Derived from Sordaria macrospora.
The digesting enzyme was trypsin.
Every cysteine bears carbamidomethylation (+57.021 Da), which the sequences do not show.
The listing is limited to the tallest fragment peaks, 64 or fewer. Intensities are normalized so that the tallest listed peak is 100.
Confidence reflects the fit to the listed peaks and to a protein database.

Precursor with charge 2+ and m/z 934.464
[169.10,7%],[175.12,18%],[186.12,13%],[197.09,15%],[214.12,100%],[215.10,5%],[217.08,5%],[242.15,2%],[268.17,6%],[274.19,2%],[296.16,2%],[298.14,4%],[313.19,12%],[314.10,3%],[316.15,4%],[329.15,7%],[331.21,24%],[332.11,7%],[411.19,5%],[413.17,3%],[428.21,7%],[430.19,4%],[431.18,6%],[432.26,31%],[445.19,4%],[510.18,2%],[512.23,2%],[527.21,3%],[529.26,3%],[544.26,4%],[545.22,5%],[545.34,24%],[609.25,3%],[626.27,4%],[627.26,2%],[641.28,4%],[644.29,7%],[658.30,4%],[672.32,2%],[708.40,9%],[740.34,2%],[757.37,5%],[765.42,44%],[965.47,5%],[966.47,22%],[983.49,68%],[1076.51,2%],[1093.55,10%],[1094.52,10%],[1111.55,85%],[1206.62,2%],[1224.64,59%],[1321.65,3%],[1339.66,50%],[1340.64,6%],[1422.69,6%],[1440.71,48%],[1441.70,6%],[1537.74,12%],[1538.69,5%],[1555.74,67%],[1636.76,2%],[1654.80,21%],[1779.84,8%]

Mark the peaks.
y1 175.12
y2 274.19
y3 331.21
y4 432.26
y5 545.34
y6 708.40
y7 765.42
y8 983.49
y9 1111.55
y10 1224.64
y11 1339.66
y12 1440.71
y13 1555.74
y14 1654.80
b2 214.12
b3 313.19
b4 428.21
b5 529.26
b6 644.29
b7 757.37
y8-NH3 966.47
y9-H2O 1093.55
y9-NH3 1094.52
y10-H2O 1206.62
y11-H2O 1321.65
b2-NH3 197.09
b3-NH3 296.16
b4-NH3 411.19
b5-NH3 512.23
b6-H2O 626.27
b6-NH3 627.26
b7-NH3 740.34
a2 186.12
internal VD 215.10
internal DT 217.08
internal LQ 242.15
internal VDT-H2O 298.14
internal DTD-H2O 314.10
internal VDT 316.15
internal NVD 329.15
internal DTD 332.11
internal NVDT 430.19
internal VDTD 431.18
internal DTDL 445.19

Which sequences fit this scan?
VNVDTDLQW(diox)GYLTGVR
Estimated confidence: 0.90

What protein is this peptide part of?
Fructose-bisphosphate aldolase (SMACR_08213, A0A8S8ZDL3), residues 289 to 304.

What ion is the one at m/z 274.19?
Assignment for m/z 274.19: y2, i.e. the last 2 residues (VR), charge 1+.

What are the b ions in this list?
b2, b3, b4, b5, b6 and b7.